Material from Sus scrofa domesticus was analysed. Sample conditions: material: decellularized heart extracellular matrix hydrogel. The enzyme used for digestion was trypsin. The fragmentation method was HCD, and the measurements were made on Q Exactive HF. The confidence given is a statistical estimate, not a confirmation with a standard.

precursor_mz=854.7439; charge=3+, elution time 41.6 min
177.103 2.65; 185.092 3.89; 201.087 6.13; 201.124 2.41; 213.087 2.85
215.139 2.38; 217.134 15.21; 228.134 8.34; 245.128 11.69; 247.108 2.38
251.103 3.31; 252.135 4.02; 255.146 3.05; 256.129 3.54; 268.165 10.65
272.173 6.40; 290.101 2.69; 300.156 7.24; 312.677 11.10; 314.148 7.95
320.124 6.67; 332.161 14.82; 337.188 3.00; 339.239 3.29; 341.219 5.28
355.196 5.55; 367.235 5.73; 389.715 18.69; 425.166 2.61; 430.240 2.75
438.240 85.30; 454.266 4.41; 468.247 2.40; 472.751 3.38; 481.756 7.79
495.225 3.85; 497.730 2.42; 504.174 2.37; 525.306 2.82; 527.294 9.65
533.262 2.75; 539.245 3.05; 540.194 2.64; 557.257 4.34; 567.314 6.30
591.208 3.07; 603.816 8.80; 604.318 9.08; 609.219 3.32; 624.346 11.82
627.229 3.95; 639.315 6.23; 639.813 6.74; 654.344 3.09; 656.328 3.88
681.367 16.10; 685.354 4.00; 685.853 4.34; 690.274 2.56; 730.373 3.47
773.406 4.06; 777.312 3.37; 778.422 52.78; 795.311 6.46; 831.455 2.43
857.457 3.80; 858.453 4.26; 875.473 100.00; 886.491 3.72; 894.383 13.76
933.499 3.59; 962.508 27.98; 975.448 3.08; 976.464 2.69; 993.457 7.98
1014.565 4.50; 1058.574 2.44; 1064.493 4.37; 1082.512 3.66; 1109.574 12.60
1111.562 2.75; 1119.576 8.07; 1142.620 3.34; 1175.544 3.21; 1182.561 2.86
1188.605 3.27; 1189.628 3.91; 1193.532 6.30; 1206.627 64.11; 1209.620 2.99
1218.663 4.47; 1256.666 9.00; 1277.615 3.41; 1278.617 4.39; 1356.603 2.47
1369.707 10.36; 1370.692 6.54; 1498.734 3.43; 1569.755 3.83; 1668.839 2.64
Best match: SSYSDSPAVVAEYPFSPPGPPGTPR
Est. probability: 0.99
Modified residues: none
Molecular formula: C116H168N28O38
Monoisotopic mass: 2561.2074 Da
Intensity explained: 78%
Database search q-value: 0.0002
Interpreted peaks: int. SP = 185.092, int. AE = 201.087, int. PF-CO = 217.134, int. PF = 245.128, int. SY = 251.103, int. PPG = 252.135, y2-NH3 = 255.146, int. SPA = 256.129, int. PAV = 268.165, y2 = 272.173, int. SDS = 290.101, int. VAE = 300.156, y6²⁺ = 312.677, int. PFS-H2O = 314.148, b3-H2O = 320.124, int. PFS = 332.161, int. AVVA = 341.219, int. SPAV = 355.196, int. PAVV = 367.235, y8²⁺ = 389.715, b4 = 425.166, y4 = 430.240, y9²⁺ = 438.240, y10-H2O²⁺ = 472.751, y10²⁺ = 481.756, int. YPFS = 495.225, y5 = 527.294, b5 = 540.194, int. PAVVAE = 567.314, y12²⁺ = 603.816, y12²⁺+i = 604.318, b6-H2O = 609.219, y6 = 624.346, b6 = 627.229, y7 = 681.367, y13²⁺ = 685.354, y13²⁺+i = 685.853, b8-H2O = 777.312, y8 = 778.422, b8 = 795.311, y9-H2O = 857.457, y9-NH3 = 858.453, y9 = 875.473, b9 = 894.383, y10 = 962.508, b10-H2O = 975.448, b10 = 993.457, b11 = 1064.493, y11 = 1109.574, b12 = 1193.532, y12 = 1206.627, b13 = 1356.603, y14 = 1498.734, y16 = 1668.839